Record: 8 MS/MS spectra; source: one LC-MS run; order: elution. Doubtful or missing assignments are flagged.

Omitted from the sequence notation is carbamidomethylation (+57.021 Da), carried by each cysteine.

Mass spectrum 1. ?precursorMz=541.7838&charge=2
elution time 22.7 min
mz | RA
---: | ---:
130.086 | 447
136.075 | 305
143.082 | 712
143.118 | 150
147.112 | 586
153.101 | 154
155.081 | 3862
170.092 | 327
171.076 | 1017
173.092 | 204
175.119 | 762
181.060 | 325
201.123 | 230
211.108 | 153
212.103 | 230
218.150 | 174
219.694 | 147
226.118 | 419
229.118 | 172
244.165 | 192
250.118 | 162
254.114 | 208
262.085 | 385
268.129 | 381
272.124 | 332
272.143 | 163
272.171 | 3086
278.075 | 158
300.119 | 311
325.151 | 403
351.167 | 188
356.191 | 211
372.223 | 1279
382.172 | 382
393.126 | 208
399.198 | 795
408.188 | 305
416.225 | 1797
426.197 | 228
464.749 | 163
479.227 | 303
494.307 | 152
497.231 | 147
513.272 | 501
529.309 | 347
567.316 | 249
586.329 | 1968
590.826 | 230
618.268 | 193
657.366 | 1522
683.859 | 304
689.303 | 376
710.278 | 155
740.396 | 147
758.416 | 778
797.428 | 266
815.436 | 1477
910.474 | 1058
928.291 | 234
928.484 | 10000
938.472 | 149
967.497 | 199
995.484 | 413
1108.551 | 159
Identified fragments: y1-NH3 at 130.086; y1 at 147.112; y2 at 244.165; b3-H2O at 254.114; b3 at 272.124; b4-H2O at 351.167; b5-H2O at 408.188; b5 at 426.197; y4 at 529.309; y5 at 657.366
Best match: DGVPGQERPK - tentative

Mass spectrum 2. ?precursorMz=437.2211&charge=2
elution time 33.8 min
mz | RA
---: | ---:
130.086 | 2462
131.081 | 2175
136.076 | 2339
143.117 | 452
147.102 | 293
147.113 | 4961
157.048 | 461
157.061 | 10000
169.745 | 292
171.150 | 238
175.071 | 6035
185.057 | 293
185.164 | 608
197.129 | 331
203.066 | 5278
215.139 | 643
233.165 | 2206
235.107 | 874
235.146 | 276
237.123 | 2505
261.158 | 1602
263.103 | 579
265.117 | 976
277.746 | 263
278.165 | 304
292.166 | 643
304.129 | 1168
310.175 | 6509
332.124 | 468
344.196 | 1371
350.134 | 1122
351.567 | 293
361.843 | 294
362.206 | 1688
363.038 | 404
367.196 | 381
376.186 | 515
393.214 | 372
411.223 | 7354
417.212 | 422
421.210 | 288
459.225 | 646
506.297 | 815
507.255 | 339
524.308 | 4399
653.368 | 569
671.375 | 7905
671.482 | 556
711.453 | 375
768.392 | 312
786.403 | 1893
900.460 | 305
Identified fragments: y1-NH3 at 130.086; immonium Y at 136.076; y1 at 147.113; a2 at 175.071; b2-H2O at 185.057; b2 at 203.066; y5-H2O at 653.368; y5 at 671.375; y6-H2O at 768.392; y6 at 786.403
Best match: SDITYFK - doubtful / EGYTIYK - doubtful / SDITFYK - doubtful

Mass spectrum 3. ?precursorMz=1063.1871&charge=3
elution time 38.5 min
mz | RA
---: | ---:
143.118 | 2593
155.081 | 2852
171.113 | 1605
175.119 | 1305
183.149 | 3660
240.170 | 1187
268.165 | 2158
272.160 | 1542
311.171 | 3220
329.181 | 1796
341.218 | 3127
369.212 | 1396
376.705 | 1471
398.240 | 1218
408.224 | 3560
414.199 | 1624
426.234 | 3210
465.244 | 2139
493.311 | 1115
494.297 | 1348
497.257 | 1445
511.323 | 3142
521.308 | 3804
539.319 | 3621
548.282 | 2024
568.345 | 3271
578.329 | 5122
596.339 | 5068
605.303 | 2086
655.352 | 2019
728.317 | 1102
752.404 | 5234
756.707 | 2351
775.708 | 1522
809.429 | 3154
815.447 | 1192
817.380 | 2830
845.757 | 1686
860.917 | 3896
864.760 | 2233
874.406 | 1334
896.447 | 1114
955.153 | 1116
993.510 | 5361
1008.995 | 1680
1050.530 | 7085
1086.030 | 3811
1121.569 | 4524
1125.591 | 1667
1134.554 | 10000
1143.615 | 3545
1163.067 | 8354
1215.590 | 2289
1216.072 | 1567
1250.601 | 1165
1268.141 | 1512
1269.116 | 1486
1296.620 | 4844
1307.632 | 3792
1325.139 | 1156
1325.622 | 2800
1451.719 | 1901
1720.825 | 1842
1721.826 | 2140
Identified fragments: -
Best match: none found

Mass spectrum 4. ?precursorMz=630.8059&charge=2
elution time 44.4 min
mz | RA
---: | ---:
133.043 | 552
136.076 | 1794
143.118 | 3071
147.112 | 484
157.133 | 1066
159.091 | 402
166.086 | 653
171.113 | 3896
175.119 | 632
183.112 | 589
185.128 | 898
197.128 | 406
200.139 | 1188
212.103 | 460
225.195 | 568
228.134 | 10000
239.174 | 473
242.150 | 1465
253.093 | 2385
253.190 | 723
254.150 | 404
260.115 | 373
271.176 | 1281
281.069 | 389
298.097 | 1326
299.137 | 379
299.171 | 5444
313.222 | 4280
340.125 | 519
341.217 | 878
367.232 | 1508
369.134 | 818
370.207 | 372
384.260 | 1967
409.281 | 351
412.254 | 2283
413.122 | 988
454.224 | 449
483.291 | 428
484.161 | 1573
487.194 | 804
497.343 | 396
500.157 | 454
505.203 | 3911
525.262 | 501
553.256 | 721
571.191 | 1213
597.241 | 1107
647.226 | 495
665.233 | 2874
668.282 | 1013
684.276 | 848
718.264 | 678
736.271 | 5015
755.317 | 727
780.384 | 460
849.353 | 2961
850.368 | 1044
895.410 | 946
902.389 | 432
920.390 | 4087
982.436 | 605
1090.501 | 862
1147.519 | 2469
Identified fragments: -
Best match: unidentified

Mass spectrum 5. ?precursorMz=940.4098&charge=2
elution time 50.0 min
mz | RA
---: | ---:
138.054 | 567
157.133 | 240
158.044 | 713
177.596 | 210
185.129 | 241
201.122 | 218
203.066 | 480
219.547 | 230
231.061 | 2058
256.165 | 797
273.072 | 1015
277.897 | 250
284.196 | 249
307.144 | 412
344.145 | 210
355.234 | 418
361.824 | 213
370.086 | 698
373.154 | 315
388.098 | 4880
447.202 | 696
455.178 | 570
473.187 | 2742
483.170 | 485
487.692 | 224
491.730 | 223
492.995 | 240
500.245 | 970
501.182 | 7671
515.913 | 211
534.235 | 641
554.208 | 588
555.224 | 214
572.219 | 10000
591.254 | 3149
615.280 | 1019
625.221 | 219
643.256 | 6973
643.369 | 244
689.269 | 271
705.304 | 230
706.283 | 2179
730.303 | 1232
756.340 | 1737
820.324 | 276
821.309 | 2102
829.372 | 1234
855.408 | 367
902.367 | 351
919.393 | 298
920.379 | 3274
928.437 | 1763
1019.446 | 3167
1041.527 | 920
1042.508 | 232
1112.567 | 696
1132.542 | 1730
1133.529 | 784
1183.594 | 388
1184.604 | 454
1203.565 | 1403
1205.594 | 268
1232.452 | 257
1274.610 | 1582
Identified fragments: -
Best match: no confident match

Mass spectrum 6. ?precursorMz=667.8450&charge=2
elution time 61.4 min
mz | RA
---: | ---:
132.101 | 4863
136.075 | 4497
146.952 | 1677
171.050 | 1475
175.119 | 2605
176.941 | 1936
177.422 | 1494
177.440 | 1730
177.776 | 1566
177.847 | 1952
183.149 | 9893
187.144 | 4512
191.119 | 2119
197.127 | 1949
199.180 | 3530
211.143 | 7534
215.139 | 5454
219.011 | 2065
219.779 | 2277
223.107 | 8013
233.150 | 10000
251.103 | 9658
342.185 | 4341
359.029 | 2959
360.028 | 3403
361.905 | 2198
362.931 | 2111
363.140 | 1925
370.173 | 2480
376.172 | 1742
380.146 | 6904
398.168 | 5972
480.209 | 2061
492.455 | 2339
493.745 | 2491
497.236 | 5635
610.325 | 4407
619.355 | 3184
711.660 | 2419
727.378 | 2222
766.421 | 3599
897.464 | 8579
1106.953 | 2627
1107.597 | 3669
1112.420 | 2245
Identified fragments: -
Best match: not identified

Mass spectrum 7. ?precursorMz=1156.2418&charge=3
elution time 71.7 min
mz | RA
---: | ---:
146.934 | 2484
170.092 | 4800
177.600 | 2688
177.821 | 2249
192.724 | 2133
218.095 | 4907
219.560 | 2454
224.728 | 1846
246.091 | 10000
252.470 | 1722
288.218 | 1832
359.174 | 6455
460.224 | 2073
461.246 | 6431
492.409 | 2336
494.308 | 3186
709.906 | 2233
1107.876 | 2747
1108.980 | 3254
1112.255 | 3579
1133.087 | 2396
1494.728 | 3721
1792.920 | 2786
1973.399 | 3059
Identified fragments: -
Best match: none found

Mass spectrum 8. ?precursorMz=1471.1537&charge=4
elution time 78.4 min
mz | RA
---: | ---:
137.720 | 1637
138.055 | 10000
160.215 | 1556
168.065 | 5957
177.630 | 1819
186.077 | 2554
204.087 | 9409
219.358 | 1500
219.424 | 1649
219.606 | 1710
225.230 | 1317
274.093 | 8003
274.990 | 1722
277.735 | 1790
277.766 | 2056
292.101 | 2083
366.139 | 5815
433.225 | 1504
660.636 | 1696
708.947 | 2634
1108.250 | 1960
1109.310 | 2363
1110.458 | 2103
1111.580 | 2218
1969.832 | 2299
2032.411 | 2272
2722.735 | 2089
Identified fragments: -
Best match: unknown

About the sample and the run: The sample derives from Mus musculus. The digestion used trypsin. MS/MS on Q Exactive, fragmentation by HCD.